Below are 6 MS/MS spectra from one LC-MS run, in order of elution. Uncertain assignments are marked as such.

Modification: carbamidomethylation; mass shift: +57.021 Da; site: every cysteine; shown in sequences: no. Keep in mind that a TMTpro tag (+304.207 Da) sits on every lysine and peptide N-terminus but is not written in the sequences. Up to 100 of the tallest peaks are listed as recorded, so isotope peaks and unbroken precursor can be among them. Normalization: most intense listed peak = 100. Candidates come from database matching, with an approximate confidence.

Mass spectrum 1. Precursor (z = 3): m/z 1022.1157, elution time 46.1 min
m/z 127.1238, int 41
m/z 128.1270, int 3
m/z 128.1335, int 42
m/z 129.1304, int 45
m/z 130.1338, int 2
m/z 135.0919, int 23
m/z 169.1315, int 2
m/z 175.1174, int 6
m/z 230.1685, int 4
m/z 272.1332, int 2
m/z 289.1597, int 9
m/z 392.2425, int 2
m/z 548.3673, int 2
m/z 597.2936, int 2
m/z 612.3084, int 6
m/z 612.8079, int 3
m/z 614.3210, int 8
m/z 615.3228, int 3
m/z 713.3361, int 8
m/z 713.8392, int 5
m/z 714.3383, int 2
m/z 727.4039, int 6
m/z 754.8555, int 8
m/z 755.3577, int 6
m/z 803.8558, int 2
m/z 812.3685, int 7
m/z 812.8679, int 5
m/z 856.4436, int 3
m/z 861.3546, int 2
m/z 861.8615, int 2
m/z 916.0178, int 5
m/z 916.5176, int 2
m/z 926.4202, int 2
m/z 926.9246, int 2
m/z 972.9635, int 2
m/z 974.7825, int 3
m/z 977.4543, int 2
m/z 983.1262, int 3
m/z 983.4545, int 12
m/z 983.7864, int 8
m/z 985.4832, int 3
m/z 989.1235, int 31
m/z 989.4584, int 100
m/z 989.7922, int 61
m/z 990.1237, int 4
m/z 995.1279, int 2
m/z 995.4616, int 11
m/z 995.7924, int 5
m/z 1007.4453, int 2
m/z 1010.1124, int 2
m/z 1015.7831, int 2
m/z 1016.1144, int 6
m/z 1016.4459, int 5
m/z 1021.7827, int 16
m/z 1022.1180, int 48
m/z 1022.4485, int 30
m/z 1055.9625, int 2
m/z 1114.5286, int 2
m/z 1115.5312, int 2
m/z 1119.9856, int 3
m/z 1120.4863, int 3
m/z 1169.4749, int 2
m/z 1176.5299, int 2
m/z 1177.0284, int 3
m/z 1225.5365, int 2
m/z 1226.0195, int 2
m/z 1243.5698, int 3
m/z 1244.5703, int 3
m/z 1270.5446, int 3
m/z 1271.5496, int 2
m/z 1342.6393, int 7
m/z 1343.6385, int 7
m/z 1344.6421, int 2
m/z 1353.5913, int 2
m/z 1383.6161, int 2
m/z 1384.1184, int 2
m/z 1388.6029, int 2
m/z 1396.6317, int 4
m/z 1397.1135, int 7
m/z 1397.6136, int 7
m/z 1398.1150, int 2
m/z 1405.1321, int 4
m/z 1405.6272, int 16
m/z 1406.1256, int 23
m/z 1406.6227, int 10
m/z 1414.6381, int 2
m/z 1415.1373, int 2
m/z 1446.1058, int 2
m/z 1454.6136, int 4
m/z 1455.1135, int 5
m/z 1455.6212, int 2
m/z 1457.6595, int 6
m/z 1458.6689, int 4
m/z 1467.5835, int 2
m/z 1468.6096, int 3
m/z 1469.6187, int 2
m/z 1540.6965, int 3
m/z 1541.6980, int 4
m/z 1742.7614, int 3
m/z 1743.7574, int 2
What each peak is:
ion	m/z
y1	175.1174
y2	289.1597
y5	614.3210
y6	727.4039
y7	856.4436
y8	985.4832
y9	1114.5286
y10	1243.5698
y11	1342.6393
y12	1457.6595
b1	392.2425
b8++	612.3084
b10++	713.3361
b12++	861.3546
y2-NH3	272.1332
y5-NH3	597.2936
y13-H3PO4	1540.6965
y15-H3PO4	1742.7614
y17-H3PO4++	1007.4453
b11-H3PO4++	754.8555
b12-H3PO4++	812.3685
b14-H3PO4++	926.4202
b17-H3PO4++	1119.9856
b18-H3PO4++	1176.5299
precursor-H3PO4+++	989.1235
precursor-H2O+++	1015.7831
precursor-NH3+++	1016.1144
precursor+++	1021.7827
reporter	127.1238
reporter	128.1270
reporter	128.1335
reporter	129.1304
reporter	130.1338
b8++ isotope	612.8079
y5 isotope	615.3228
b10++ isotope	713.8392
b10++ 2nd isotope	714.3383
b11-H3PO4++ isotope	755.3577
b12-H3PO4++ isotope	812.8679
b12++ isotope	861.8615
b14-H3PO4++ isotope	926.9246
precursor-H3PO4+++ isotope	989.4584
precursor-H3PO4+++ 2nd isotope	989.7922
precursor-H3PO4+++ 3rd isotope	990.1237
precursor-NH3+++ isotope	1016.4459
precursor+++ isotope	1022.1180
precursor+++ 2nd isotope	1022.4485
y9 isotope	1115.5312
b17-H3PO4++ isotope	1120.4863
b18-H3PO4++ isotope	1177.0284
y10 isotope	1244.5703
y11 isotope	1343.6385
y11 2nd isotope	1344.6421
y12 isotope	1458.6689
y13-H3PO4 isotope	1541.6980
y15-H3PO4 isotope	1743.7574
Rank 1: SQTTTERDSDT(+79.97)DVEEEELPVENR at M+1
How sure: 90%
Competing matches: SQTTTERDS(+79.97)DTDVEEEELPVENR at M+1 [5%]
The site of the modification is ambiguous.
Modified residues: phosphorylation on T11
Cleavages seen: 13 of 22
Measured neutral mass: 3063.325 Da (M+1 peak)

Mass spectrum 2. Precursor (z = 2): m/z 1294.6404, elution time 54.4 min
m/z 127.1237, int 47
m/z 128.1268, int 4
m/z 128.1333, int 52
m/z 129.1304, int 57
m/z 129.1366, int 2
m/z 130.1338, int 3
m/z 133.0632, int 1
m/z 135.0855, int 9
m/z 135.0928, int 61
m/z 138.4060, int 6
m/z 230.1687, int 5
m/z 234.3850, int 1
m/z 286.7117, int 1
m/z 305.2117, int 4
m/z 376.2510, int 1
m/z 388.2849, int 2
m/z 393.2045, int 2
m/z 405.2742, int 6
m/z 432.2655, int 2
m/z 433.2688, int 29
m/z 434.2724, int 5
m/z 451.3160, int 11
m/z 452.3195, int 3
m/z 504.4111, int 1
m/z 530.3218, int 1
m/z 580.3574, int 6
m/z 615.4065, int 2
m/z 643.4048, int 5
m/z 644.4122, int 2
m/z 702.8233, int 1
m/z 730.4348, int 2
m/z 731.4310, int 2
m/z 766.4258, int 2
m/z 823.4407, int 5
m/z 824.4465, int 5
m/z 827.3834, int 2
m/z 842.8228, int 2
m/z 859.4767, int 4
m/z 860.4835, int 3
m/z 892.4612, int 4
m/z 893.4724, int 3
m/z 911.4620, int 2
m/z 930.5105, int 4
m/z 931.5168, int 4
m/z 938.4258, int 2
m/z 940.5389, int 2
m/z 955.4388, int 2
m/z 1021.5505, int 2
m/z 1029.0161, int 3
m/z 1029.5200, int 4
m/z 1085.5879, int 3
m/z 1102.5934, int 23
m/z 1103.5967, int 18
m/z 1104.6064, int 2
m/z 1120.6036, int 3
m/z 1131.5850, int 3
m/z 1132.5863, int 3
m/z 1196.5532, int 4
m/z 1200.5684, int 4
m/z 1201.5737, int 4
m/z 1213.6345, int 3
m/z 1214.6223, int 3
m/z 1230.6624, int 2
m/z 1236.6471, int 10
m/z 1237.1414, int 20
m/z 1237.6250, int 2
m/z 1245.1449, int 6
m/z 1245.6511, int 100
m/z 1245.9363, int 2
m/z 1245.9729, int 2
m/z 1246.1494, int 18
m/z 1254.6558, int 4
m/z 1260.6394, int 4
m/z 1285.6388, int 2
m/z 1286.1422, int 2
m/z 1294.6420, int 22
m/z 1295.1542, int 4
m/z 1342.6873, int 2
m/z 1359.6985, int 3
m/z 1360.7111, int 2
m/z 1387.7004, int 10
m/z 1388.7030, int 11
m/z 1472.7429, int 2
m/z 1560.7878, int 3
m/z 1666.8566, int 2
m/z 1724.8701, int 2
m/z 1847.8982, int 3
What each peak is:
ion	m/z
y1	451.3160
y2	580.3574
y4	766.4258
y5	823.4407
y8	1200.5684
b1	433.2688
b2	530.3218
b3	643.4048
b4	730.4348
b5	859.4767
b6	930.5105
b8	1131.5850
b10	1387.7004
y6-H3PO4	892.4612
y8-H3PO4	1102.5934
y9-H3PO4	1230.6624
y11-H3PO4	1472.7429
y17-H3PO4++	1029.0161
b13-H3PO4	1666.8566
a1	405.2742
a3	615.4065
a8	1103.5967
a10	1359.6985
precursor-H3PO4++	1245.1449
tag ion	305.2117
reporter	127.1237
reporter	128.1268
reporter	128.1333
reporter	129.1304
reporter	129.1366
reporter	130.1338
b1 isotope	434.2724
y1 isotope	452.3195
b3 isotope	644.4122
y5 isotope	824.4465
b5 isotope	860.4835
y6-H3PO4 isotope	893.4724
b6 isotope	931.5168
y17-H3PO4++ isotope	1029.5200
a8 isotope	1104.6064
b8 isotope	1132.5863
y8 isotope	1201.5737
precursor-H3PO4++ isotope	1245.6511
precursor-H3PO4++ 2nd isotope	1246.1494
a10 isotope	1360.7111
b10 isotope	1388.7030
Rank 1: QPLSEASNQQPLS(+79.97)GGEEK at M+1
How sure: 90%
Competing matches: QPLSEASNQ(+0.98)QPLS(+79.97)GGEEK [10%]
A deamidated peptide is hard to tell from a heavier isotope of the unmodified one.
Modified residues: phosphorylation on S13
Cleavages seen: 12 of 17
Measured neutral mass: 2587.266 Da (M+1 peak)

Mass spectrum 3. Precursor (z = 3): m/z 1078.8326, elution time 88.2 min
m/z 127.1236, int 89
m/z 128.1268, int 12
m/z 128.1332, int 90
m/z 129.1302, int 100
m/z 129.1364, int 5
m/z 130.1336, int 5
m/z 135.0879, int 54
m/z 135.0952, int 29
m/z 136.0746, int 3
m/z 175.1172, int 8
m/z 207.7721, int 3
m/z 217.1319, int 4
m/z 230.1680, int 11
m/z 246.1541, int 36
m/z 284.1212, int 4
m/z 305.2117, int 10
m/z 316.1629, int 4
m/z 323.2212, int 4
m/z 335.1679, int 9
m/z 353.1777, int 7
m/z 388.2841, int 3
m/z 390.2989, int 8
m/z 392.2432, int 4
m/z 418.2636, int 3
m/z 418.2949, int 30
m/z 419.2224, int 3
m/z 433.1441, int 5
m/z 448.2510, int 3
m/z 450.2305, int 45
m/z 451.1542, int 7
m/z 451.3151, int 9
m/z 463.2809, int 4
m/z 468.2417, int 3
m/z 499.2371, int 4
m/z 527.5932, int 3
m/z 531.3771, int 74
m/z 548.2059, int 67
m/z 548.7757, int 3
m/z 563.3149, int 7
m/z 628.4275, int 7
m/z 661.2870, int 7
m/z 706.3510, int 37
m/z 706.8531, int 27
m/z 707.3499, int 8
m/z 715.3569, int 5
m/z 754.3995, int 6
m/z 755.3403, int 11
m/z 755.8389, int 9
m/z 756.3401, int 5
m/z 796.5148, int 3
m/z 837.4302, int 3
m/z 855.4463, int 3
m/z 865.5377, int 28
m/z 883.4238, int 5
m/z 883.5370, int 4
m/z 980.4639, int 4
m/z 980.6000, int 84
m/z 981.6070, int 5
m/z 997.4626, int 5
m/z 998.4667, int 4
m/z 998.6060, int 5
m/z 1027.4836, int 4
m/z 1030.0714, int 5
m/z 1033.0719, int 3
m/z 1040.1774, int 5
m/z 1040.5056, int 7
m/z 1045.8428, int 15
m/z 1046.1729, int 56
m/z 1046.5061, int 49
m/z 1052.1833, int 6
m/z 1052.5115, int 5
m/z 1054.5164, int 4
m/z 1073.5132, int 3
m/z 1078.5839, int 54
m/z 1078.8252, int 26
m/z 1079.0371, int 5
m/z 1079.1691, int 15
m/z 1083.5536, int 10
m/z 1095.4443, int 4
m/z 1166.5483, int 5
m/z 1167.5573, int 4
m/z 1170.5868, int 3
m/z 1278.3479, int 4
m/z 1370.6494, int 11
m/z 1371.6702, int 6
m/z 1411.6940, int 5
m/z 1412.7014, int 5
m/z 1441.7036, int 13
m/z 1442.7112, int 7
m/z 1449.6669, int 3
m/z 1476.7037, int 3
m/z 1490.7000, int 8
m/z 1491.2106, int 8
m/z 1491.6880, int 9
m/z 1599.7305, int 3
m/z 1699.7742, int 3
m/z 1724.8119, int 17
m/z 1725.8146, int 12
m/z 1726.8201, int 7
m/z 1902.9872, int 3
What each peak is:
ion	m/z
y1	175.1172
y2	246.1541
y9	1095.4443
y13++	755.3403
b1	392.2432
b2	463.2809
b4	754.3995
b5	855.4463
b7	1083.5536
b8	1170.5868
b11	1441.7036
b14	1724.8119
y9-H3PO4	997.4626
y9-H3PO4++	499.2371
y10-H3PO4++	548.7757
y13-H3PO4	1411.6940
y13-H3PO4++	706.3510
y17-H3PO4++	883.4238
b5-H2O	837.4302
precursor-H3PO4+++	1045.8428
internal-PAD	284.1212
internal-PFA	316.1629
Y immonium	136.0746
tag ion	305.2117
reporter	127.1236
reporter	128.1268
reporter	128.1332
reporter	129.1302
reporter	129.1364
reporter	130.1336
y13-H3PO4++ isotope	706.8531
y13-H3PO4++ 2nd isotope	707.3499
y13++ isotope	755.8389
y13++ 2nd isotope	756.3401
y9-H3PO4 isotope	998.4667
precursor-H3PO4+++ isotope	1046.1729
precursor-H3PO4+++ 2nd isotope	1046.5061
y13-H3PO4 isotope	1412.7014
b11 isotope	1442.7112
b14 isotope	1725.8146
b14 2nd isotope	1726.8201
Rank 1: SAYQTIDSAEAPADPFAVPEGRS(+79.97)QDAR at M+1
How sure: 99%
Modified residues: phosphorylation on S23
Cleavages seen: 11 of 26
Measured neutral mass: 3233.476 Da (M+1 peak)

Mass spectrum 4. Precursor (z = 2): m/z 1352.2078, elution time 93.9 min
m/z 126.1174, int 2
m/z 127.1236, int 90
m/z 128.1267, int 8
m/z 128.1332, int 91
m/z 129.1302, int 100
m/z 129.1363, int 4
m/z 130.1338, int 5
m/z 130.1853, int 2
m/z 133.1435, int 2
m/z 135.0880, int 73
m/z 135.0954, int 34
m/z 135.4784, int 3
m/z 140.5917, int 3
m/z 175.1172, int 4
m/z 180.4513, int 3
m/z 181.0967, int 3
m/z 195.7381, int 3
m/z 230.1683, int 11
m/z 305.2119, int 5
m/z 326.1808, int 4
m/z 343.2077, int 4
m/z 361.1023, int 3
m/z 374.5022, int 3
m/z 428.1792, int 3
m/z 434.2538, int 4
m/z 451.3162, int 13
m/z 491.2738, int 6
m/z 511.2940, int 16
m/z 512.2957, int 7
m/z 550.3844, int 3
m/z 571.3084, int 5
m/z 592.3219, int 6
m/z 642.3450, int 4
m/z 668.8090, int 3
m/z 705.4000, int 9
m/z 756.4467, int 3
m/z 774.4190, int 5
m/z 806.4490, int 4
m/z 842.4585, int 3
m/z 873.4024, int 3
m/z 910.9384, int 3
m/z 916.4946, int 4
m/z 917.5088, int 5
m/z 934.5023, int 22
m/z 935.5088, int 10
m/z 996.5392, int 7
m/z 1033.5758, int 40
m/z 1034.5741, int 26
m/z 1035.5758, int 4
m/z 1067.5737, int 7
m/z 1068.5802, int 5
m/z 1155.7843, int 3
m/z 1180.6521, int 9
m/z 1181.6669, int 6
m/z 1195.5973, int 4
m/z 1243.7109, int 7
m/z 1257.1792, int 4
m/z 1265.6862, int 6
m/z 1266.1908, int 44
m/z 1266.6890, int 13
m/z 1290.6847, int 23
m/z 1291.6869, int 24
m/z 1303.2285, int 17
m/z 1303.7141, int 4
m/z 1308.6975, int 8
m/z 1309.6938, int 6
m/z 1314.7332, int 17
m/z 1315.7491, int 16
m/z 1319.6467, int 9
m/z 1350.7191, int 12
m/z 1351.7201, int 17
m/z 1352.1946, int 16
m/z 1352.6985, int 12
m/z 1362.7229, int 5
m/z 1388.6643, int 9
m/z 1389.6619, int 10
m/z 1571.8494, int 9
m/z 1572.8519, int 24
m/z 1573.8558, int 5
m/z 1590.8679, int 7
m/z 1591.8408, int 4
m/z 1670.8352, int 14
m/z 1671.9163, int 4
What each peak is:
ion	m/z
y1	175.1172
y3	343.2077
y5	511.2940
y14	1388.6643
b1	434.2538
b2	491.2738
b3	592.3219
b4	705.4000
b5	806.4490
b6	934.5023
b7	1033.5758
b9	1243.7109
b10	1314.7332
y3-NH3	326.1808
y8-H3PO4	774.4190
y14-H3PO4	1290.6847
y17-H3PO4	1571.8494
b6-H2O	916.4946
tag ion	305.2119
reporter	126.1174
reporter	127.1236
reporter	128.1267
reporter	128.1332
reporter	129.1302
reporter	129.1363
reporter	130.1338
reporter	133.1435
y5 isotope	512.2957
b6 isotope	935.5088
b7 isotope	1034.5741
b7 2nd isotope	1035.5758
y14-H3PO4 isotope	1291.6869
y14 isotope	1389.6619
y17-H3PO4 isotope	1572.8519
y17-H3PO4 2nd isotope	1573.8558
Rank 1: EGTLTQVPLAPPPPGAPPS(+79.97)PAPAR at M+1
How sure: 99%
Modified residues: phosphorylation on S19
Cleavages seen: 12 of 23
Measured neutral mass: 2702.401 Da (M+1 peak)

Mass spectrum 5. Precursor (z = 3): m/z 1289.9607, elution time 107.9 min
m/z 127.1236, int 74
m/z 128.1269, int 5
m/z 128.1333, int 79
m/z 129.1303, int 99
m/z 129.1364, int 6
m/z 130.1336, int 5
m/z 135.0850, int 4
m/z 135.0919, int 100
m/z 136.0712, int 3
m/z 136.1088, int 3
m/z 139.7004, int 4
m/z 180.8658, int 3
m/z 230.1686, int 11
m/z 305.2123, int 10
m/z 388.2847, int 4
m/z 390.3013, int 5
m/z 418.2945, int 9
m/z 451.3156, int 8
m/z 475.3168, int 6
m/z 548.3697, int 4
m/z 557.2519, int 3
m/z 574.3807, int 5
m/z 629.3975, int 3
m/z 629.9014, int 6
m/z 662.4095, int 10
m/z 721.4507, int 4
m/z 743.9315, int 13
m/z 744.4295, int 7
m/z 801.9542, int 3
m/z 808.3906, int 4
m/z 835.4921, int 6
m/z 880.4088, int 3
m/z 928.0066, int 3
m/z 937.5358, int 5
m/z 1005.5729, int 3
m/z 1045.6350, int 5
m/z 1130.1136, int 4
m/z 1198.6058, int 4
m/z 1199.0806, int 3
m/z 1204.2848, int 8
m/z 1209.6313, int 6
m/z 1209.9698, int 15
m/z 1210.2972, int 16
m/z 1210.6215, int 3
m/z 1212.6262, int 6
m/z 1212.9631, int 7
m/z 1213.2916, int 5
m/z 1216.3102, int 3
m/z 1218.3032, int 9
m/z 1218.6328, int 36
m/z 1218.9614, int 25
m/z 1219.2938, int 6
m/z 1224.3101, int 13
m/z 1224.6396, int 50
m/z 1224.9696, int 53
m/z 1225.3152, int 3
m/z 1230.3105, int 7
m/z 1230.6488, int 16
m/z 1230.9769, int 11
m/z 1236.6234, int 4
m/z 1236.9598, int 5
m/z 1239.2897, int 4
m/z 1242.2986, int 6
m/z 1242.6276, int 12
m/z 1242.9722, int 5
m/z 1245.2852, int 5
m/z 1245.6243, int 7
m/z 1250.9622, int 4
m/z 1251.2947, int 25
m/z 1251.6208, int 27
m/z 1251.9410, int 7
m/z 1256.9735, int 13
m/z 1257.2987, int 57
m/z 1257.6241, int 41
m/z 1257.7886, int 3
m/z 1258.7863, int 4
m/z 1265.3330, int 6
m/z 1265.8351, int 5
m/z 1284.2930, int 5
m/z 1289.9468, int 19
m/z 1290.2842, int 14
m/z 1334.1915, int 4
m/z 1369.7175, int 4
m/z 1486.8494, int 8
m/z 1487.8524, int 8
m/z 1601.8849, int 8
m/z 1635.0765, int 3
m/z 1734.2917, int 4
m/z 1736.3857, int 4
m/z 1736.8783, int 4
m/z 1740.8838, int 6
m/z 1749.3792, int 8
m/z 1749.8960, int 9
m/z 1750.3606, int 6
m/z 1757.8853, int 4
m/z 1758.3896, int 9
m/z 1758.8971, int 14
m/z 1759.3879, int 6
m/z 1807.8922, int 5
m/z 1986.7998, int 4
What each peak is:
ion	m/z
y1	451.3156
y3	662.4095
y6	1045.6350
y8++	629.3975
y11	1486.8494
y11++	743.9315
y12	1601.8849
b1	418.2945
b2	475.3168
b3	574.3807
b4	721.4507
b5	835.4921
b10	1224.6396
y15-H2O++	928.0066
b7-H2O	1005.5729
a1	390.3013
precursor-H3PO4+++	1256.9735
tag ion	305.2123
reporter	127.1236
reporter	128.1269
reporter	128.1333
reporter	129.1303
reporter	129.1364
reporter	130.1336
y8++ isotope	629.9014
y11++ isotope	744.4295
precursor-H3PO4+++ isotope	1257.2987
precursor-H3PO4+++ 2nd isotope	1257.6241
y11 isotope	1487.8524
Rank 1: IGVFNTSGGSHS(+79.97)GQNS(+79.97)GTLN(+0.98)GGDVINLRPNK at M+1
How sure: 80%
Competing matches: something unlisted [20%]
Measured neutral mass: 3866.860 Da (M+1 peak)

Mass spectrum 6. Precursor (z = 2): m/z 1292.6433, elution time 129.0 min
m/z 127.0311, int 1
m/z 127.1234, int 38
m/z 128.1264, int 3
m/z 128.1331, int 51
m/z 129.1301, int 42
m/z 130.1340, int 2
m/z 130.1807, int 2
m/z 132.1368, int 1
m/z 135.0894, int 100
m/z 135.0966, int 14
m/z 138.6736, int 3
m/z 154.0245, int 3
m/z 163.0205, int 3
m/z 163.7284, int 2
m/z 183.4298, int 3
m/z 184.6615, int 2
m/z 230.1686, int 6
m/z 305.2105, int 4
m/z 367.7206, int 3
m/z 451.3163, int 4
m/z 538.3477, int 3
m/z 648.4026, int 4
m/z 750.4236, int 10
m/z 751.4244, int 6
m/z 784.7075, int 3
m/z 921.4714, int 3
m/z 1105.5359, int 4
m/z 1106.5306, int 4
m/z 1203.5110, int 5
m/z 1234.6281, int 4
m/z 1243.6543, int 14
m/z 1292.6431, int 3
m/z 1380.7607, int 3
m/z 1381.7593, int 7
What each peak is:
ion	m/z
y1	451.3163
y2	538.3477
y4	750.4236
y10	1380.7607
b3	648.4026
b8	1203.5110
b8-H3PO4	1105.5359
tag ion	305.2105
reporter	127.1234
reporter	128.1264
reporter	128.1331
reporter	129.1301
reporter	130.1340
reporter	132.1368
y4 isotope	751.4244
b8-H3PO4 isotope	1106.5306
y10 isotope	1381.7593
Rank 1: IMVGS(+79.97)TDDPSVFSLPDSK at M+1
How sure: 60%
Competing matches: IMVGST(+79.97)DDPSVFSLPDSK at M+1 [30%]
The site of the modification is ambiguous.
Measured neutral mass: 2583.272 Da (M+1 peak)

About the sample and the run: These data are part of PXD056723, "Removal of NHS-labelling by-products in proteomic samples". The study's record names Homo sapiens and Bos taurus. Experimental condition: strain: Expi293; material: cell line tryptic peptides; treatment: pooled quench conditions; extract: phosphopeptide enriched (Zr IMAC); pooled channels: Tris, hydroxylamine, methylamine quench. The protease used was trypsin. For these measurements the instrument was Orbitrap Ascend and fragmentation was done by HCD.